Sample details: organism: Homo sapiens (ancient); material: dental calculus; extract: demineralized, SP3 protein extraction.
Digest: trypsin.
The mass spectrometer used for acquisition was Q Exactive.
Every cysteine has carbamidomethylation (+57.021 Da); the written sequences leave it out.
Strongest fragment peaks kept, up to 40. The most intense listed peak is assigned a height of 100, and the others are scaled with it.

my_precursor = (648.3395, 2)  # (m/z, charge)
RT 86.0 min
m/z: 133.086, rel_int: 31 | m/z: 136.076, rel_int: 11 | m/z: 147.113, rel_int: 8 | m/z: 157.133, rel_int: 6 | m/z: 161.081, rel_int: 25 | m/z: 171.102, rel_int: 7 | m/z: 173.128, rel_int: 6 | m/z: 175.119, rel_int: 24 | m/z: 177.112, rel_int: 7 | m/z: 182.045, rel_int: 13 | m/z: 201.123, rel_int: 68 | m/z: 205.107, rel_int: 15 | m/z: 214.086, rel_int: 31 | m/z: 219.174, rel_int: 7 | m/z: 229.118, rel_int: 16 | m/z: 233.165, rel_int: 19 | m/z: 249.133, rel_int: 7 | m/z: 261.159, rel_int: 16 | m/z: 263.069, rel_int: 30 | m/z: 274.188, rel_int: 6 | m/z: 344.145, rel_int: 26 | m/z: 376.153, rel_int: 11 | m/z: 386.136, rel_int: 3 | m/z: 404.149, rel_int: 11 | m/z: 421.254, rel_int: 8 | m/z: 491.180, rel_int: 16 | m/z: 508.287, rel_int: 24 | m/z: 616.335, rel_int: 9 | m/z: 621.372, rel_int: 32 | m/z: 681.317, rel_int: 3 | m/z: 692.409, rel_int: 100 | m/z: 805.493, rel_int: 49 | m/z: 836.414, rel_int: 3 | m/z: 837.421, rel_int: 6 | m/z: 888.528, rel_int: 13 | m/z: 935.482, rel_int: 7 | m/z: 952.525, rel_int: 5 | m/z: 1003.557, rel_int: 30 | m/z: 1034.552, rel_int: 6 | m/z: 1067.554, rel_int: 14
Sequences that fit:
1. DIDM[Oxidation]IALSFVR: 0.99
Modified residues: oxidation on M4
Molecular formula: C57H94N14O18S
Theoretical neutral mass: 1294.6591 Da
Precursor error: +4.1 ppm
Observed mass: 1294.664 Da
Order taken from the database: D1-I2
Ion assignments: y1 at 175.119 | y2 at 274.188 | y3 at 421.254 | y4 at 508.287 | y5 at 621.372 | y6 at 692.409 | y7 at 805.493 | y8 at 952.525 | y9 at 1067.554 | b2 at 229.118 | b3 at 344.145 | b4 at 491.180 | y8-64 at 888.528 | y9-64 at 1003.557 | a2 at 201.123 | precursor-64(2+) at 616.335 | internal DM[Oxidation] at 263.069 | internal IDM[Oxidation] at 376.153